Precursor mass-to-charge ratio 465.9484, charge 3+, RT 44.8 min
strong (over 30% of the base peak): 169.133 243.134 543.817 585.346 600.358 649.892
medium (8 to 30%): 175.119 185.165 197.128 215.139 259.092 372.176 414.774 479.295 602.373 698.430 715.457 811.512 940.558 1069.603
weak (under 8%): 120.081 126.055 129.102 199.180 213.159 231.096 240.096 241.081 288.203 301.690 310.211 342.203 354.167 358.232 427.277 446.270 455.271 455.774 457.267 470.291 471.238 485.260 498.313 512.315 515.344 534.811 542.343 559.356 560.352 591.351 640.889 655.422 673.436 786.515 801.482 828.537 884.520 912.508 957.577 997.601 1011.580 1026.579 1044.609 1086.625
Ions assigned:
a2	169.13
y1	175.12
int(VL-CO)	185.17
b2	197.13
int(VL)	213.16
int(LE-CO)	215.14
int(EE-CO)	231.10
int(EE-H2O)	241.08
int(LE)	243.13
int(EE)	259.09
y2	288.20
y5 2+	301.69
b3	310.21
int(VLE)	342.20
int(LEE-H2O)	354.17
y6 2+	358.23
int(LEE)	372.18
y7 2+	414.77
y3-NH3	427.28
y8-H2O 2+	470.29
y8 2+	479.30
int(LEEL)	485.26
y4-NH3	498.31
y4	515.34
y9-H2O 2+	534.81
y9 2+	543.82
y5-NH3	585.35
y10-H2O 2+	591.35
y10 2+	600.36
y5	602.37
y11-H2O 2+	640.89
y11 2+	649.89
y6-NH3	698.43
y6	715.46
y7-NH3	811.51
y7	828.54
y8-NH3	940.56
y8	957.58
y9-NH3	1069.60
y9	1086.63
Best candidate: PVLEELISARIR
Confidence in the match: 99%
Also possible: none
PTMs: none; Monoisotopic mass: 1394.8245 Da; Precursor error: -0.8 ppm; Matched intensity: 89%; Order not fixed by the main ion series: A9-R10

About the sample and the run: Sample details: run type: standard. These are HCD spectra. The sample consists of synthetic peptides.